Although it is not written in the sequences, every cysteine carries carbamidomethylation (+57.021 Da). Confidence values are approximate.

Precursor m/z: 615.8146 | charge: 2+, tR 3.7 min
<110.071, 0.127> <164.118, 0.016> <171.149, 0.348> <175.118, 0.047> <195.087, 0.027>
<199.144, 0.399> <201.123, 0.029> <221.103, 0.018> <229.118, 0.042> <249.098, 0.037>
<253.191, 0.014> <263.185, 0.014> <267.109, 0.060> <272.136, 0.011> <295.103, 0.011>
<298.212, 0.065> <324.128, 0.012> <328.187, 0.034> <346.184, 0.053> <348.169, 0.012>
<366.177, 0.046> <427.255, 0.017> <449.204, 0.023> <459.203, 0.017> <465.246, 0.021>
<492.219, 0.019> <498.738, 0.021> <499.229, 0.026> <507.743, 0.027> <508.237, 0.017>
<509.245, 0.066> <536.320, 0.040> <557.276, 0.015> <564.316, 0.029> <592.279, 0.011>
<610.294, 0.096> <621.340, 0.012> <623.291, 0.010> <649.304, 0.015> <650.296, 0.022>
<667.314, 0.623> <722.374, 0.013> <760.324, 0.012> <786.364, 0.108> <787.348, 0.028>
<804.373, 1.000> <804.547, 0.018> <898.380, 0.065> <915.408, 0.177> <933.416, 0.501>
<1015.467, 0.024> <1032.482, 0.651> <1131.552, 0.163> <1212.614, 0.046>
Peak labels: 175.118 [y1], 346.184 [y3], 509.245 [y4], 610.294 [y5], 667.314 [y6], 804.373 [y7], 933.416 [y8], 1032.482 [y9], 1131.552 [y10], 199.144 [b2], 298.212 [b3], 427.255 [b4], 564.316 [b5], 621.340 [b6], 272.136 [y2-NH3], 492.219 [y4-NH3], 592.279 [y5-H2O], 649.304 [y6-H2O], 786.364 [y7-H2O], 787.348 [y7-NH3], 915.408 [y8-H2O], 507.743 [y9-H2O²⁺], 508.237 [y9-NH3²⁺], 557.276 [y10-H2O²⁺], 171.149 [a2], 536.320 [a5], 195.087 [internal-HG], 201.123 [internal-VE-CO], 229.118 [internal-VE], 249.098 [internal-EH-H2O], 267.109 [internal-EH], 324.128 [internal-EHG], 328.187 [internal-VVE], 366.177 [internal-VEH], 465.246 [internal-VVEH], 110.071 [imm H]
Assignment: VVVEHGTYGNR (almost certain, 99%)
Modifications: none
Monoisotopic mass: 1229.6153 Da
Share of listed intensity explained: 93%
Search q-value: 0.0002
Stretches of unproven order: G9-N10

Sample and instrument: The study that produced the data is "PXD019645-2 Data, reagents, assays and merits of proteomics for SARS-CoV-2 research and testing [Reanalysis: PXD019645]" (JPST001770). The enzyme used for digestion was trypsin. The peptides were measured on Orbitrap Fusion Lumos.